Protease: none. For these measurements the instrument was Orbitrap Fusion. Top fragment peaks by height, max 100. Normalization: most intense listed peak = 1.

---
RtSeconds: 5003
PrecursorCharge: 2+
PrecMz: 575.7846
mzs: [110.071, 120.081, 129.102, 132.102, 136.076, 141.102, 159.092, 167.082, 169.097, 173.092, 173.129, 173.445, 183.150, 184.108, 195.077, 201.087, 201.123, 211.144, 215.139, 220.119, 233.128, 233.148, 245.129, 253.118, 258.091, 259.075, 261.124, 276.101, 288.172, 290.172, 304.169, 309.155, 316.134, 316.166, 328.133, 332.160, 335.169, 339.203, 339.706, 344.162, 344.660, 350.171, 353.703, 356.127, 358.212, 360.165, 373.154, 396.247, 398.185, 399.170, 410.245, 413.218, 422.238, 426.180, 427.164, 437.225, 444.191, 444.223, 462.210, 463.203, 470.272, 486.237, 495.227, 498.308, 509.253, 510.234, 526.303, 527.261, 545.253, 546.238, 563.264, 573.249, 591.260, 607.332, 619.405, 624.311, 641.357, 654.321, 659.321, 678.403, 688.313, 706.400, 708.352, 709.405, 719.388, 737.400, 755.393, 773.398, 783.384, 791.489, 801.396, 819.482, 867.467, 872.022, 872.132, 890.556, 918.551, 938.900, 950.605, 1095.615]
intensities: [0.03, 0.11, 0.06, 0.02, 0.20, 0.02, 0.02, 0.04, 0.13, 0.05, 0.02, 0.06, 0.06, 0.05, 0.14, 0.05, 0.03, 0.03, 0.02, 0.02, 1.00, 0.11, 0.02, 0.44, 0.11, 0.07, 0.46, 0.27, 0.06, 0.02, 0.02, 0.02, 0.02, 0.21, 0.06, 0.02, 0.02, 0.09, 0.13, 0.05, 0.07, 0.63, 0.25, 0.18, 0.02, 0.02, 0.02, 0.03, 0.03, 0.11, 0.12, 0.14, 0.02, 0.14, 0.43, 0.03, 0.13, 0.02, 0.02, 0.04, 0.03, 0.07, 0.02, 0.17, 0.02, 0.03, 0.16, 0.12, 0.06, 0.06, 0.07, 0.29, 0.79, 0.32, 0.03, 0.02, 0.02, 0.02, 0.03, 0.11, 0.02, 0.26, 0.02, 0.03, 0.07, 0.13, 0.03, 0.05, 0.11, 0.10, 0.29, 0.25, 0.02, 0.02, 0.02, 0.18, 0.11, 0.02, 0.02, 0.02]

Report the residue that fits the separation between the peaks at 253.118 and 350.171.
That is a gap of 97.053, so it matches proline (P) (residue mass 97.053).

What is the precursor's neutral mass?
From (m/z − 1.00728) × 2 we get 1149.555 Da.

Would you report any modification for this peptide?
Yes, it bears oxidation on M2.

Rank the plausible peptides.
QM(ox)PAFPLPYA
How sure: 0.99
Runners-up: none

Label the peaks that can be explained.
immonium F (120.08), immonium Y (136.08), y2 (253.12), b2-H2O (258.09), b2-NH3 (259.08), b2 (276.10), b3-CH4SO (309.16), M(ox)PA internal (316.13), PAF internal (316.17), y3-H2O (332.16), y3 (350.17), b3-NH3 (356.13), FPL internal (358.21), b3 (373.15), PAFP internal (413.22), b4-H2O (426.18), b4-NH3 (427.16), b4 (444.19), M(ox)PAF internal (463.20), PAFPL internal (526.30), b5-CH4SO (527.26), a5 (563.26), b5-H2O (573.25), b5 (591.26), b6-CH4SO (624.31), b6 (688.31), b7-CH4SO (737.40), a7 (773.40), b7-H2O (783.38), b7 (801.40)
Probably mixed in: AEIRHVLVTL, charge 2, m/z 575.85; its peaks: y1 (132.10), b2 (201.09), y2 (233.15), b4 (470.27), b5 (607.33), b6 (706.40), b7 (819.48), b8 (918.55)